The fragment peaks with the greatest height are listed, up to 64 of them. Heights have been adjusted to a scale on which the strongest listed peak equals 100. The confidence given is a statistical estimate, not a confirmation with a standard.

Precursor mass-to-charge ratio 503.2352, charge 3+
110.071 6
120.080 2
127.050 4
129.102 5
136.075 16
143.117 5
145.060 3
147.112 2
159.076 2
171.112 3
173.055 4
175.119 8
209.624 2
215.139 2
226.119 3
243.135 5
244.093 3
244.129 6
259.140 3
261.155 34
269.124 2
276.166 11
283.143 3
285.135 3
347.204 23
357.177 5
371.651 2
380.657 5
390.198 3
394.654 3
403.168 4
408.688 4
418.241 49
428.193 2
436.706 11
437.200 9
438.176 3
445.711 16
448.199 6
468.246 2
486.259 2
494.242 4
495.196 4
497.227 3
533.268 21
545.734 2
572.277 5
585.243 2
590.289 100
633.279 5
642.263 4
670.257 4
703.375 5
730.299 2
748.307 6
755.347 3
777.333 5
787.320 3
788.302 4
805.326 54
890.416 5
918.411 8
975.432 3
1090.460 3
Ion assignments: y1 +R 175.119, y2 +T 276.166, y3 +A 347.204, y4 +A 418.241, y4 2+ 209.624, y5 +D 533.268, y6 +G 590.289, y7 +L 703.375, b3 +YFH 448.199, b5 +GQ 633.279, b6 +D 748.307, b7 +G 805.326, b7 2+ 403.168, b8 +L 918.411, b9 +G 975.432, b10 +D 1090.460, b10 2+ 545.734, y2-NH3 259.140, y6-H2O 572.277, b6-H2O 730.299, b7-H2O 787.320, b7-NH3 788.302, b7-NH3 2+ 394.654, a2 283.143, a7 777.333, a8 890.416, parent-H2O 3+ 497.227, GL-CO internal 143.117, DG-CO internal 145.060, GL internal 171.112, DG internal 173.055, AAT-H2O internal 226.119, QD internal 244.093, AAT internal 244.129, FH internal 285.135, LGDA internal 357.177, HGQD internal 438.176, imm(H) 110.071, imm(F) 120.080, imm(Y) 136.075
Peptide candidates: {"YFHGQDGLGDAATR": "99%"}
Chemical formula: C65H94N20O22 | Explained intensity: 75% | Cleavages seen: 10 of 13 | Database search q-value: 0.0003 | Protein: BY PROTMAP: gi|472585803|gb|EMS23345.1| inosine/uridine-preferring nucleoside hydrolase [Rhodosporidium toruloides NP11] gi|647395803|emb|CDR37513.1| RHTO0S02e15830g1_1 [Rhodosporidium toruloides] (FGENESH: predicted gene_5.8, A0A0K3CDE1) | Protein positions: 112-125 | Precursor neutral mass: 1506.684 Da | Residues whose order the peaks leave open: Y1-H3, G4-Q5

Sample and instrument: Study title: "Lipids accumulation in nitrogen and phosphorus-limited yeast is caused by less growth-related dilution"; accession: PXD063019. The study's record names Yarrowia lipolytica and Rhodotorula toruloides. Sample details: strain: IFO0880; material: cells; method: label-free data-dependent acquisition, Orbitrap Fusion Lumos. For digestion, trypsin was used. Note that fragmentation was by HCD.